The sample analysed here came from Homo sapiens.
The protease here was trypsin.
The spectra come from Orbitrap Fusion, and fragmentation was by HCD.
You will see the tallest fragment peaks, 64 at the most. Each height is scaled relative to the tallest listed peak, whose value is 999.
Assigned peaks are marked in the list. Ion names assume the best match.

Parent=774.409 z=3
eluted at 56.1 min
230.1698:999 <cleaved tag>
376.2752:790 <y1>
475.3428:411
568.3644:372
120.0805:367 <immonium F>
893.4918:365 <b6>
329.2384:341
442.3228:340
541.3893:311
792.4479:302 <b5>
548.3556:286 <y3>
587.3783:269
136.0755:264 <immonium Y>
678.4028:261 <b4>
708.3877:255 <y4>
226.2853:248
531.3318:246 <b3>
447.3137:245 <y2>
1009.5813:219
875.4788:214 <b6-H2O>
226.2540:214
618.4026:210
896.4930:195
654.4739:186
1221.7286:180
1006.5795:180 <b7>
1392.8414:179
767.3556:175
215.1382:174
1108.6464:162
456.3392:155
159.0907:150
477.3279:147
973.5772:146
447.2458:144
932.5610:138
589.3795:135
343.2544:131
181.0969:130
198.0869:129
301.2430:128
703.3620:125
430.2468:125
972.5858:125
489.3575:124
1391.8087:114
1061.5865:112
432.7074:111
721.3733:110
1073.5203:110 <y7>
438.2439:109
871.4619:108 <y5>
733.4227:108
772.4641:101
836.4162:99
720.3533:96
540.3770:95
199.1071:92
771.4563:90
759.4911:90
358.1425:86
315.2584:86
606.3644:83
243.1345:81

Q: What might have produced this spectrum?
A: [TMT6plex]-STLFNTLLESDYC[Carbamidomethyl]TAK[TMT6plex] (near certain)